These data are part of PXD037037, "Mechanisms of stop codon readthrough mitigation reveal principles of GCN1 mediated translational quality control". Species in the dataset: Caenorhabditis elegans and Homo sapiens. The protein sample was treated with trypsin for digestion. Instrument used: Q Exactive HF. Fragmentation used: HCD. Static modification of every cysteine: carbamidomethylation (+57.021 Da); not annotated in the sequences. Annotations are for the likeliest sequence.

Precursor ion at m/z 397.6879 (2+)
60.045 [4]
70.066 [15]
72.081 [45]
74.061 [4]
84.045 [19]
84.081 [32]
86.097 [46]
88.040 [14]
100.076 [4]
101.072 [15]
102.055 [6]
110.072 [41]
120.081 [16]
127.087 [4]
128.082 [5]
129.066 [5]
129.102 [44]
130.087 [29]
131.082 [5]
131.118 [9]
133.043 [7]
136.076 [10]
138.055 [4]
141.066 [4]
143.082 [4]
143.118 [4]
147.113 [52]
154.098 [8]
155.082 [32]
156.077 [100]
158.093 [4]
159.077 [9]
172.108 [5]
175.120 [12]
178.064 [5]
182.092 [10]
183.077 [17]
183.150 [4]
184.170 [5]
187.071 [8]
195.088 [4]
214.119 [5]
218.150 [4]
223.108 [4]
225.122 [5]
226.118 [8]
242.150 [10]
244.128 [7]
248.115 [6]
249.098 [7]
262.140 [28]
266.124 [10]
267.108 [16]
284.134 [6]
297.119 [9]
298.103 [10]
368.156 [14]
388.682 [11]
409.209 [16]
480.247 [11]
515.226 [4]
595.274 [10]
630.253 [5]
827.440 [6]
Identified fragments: 147.113 y1, 262.140 y2, 409.209 y3, 480.247 y4, 595.274 y5, 129.102 y1-H2O, 130.087 y1-NH3, 244.128 y2-H2O, 182.092 b2-H2O, 183.077 b2-NH3, 297.119 b3-H2O, 298.103 b3-NH3, 368.156 b4-H2O, 515.226 b5-H2O, 630.253 b6-H2O, 101.072 a1, 172.108 a2, 388.682 parent-H2O^2+, 84.045 imm Q-NH3, 84.081 imm K-NH3, 88.040 imm D, 120.081 imm F
First choice: QADAFDK, very strong, 99%
Modified residues: none; Mass error: +0.8 ppm; Bond coverage: 5 of 6; Residues the ladder does not order: Q1-A2